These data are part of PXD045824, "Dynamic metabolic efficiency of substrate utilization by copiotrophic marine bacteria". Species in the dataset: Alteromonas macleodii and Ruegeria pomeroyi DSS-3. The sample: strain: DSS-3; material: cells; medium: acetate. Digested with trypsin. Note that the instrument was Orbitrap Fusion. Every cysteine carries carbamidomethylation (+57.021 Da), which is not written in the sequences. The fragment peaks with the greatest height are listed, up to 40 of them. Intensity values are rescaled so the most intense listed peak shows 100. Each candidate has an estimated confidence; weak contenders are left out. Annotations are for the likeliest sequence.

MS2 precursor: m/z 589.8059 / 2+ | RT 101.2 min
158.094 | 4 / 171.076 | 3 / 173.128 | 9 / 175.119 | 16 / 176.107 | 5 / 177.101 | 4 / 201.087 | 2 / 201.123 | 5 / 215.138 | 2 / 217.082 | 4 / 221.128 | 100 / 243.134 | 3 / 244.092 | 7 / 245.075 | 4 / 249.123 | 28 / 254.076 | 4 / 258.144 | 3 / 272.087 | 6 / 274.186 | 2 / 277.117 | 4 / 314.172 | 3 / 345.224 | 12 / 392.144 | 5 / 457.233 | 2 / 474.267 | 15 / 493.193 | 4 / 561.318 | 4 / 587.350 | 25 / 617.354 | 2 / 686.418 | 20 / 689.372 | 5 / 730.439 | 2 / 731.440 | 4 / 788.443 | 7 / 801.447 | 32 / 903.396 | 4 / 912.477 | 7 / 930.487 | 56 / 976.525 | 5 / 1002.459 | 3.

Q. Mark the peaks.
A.
mz,ion
175.119,y1 +R
274.186,y2 +V
345.224,y3 +A
474.267,y4 +E
587.350,y5 +I
686.418,y6 +V
801.447,y7 +D
930.487,y8 +E
249.123,b2 +TF
493.193,b4 +ED
158.094,y1-NH3
912.477,y8-H2O
221.128,a2
201.087,internal EA
215.138,internal IE-CO
217.082,internal ED-CO
243.134,internal IE
245.075,internal ED
277.117,internal FE
314.172,internal IEA
392.144,internal FED

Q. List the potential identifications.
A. TFEDVIEAVR, almost certain

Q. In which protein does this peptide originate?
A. prephenate dehydratase (SPO3539, Q5LMM4, Ruegeria pomeroyi), residues 40 to 49.

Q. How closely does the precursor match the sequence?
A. A theoretical m/z of 589.8062 puts the error at -0.6 ppm.

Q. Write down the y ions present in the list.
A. y1, y2, y3, y4, y5, y6, y7 and y8.